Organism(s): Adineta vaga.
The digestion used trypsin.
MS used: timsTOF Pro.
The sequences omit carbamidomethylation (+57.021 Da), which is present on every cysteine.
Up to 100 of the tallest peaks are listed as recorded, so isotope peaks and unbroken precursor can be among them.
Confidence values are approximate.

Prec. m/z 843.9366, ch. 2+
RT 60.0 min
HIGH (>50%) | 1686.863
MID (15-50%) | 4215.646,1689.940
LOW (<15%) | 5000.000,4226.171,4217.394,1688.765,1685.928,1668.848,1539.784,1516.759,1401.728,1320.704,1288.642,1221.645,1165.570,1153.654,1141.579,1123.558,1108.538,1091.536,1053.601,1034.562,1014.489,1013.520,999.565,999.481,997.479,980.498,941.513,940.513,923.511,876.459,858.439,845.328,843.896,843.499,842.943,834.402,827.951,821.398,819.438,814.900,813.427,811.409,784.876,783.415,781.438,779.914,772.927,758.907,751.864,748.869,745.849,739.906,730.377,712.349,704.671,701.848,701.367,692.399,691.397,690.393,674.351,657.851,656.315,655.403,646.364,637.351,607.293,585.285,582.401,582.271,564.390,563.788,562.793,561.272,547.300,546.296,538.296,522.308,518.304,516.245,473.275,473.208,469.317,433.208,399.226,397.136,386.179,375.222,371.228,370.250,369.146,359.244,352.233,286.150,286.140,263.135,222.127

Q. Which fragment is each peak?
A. 359.244 = y3 +ALR; 522.308 = y4 +Y; 690.393 = y6 +PA; 819.438 = y7 +E; 876.459 = y8 +G; 1013.520 = y9 +H; 1141.579 = y10 +Q; 1288.642 = y11 +F; 1401.728 = y12 +L; 701.367 = y12(2+); 1516.759 = y13 +D; 286.140 = b3 +GID; 399.226 = b4 +L; 546.296 = b5 +F; 674.351 = b6 +Q; 811.409 = b7 +H; 997.479 = b9 +GE; 1165.570 = b11 +PA; 858.439 = y8-H2O; 1123.558 = y10-H2O; 371.228 = a4; 783.415 = a7; 1686.863 = precursor; 547.300 = b5+i; 691.397 = y6+i

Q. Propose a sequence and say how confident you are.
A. GIDLFQHGEPAYALR
Estimated confidence: near certain, 99%

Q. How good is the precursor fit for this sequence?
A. A theoretical m/z of 843.9336 puts the error at +3.6 ppm.